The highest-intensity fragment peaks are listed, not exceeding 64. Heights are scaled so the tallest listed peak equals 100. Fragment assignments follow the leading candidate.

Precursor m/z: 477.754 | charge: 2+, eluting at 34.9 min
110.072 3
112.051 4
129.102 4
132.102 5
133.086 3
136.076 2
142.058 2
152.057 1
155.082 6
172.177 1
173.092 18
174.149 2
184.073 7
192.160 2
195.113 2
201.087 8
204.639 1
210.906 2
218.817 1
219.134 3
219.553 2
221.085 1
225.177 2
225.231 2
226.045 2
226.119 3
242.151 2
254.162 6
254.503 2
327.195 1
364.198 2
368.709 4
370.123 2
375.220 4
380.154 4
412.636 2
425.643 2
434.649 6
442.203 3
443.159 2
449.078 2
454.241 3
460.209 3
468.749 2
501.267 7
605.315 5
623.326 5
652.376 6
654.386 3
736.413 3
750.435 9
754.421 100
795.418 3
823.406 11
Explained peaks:
ion	m/z
y8	754.421
a2	173.092
b9	823.406
b2	201.087
y6	501.267
int. PR	254.162
int. PG	155.082
y1	132.102
y8-H2O^2	368.709
y2	219.134
y8-H2O	736.413
b4	454.241
int. PGA	226.119
precursor-H2O^2	468.749
Suggested sequence: AEPRPGAGSL (confidence 90%)
Modified residues: none
Theoretical neutral mass: 953.4930 Da
Bond coverage: 4 of 9
Residues the ladder does not order: A1-E2, P3-R4, P5-G8

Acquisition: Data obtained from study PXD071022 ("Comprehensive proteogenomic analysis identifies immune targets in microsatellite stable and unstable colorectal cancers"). The sample comes from Homo sapiens. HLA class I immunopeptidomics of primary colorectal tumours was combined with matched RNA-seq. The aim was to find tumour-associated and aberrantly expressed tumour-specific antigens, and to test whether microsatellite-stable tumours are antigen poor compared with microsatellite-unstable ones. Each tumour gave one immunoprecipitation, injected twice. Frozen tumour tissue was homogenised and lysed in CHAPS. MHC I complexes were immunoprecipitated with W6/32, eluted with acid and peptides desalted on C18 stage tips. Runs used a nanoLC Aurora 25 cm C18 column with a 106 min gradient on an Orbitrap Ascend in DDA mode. Sample details: material: primary tumor tissue (colon); clinical group: colorectal adenocarcinoma; extract: HLA class I peptides (W6/32 immunoprecipitation). Was there a digestion step? No, the peptides were measured without protease treatment. Which instrument? Orbitrap Ascend.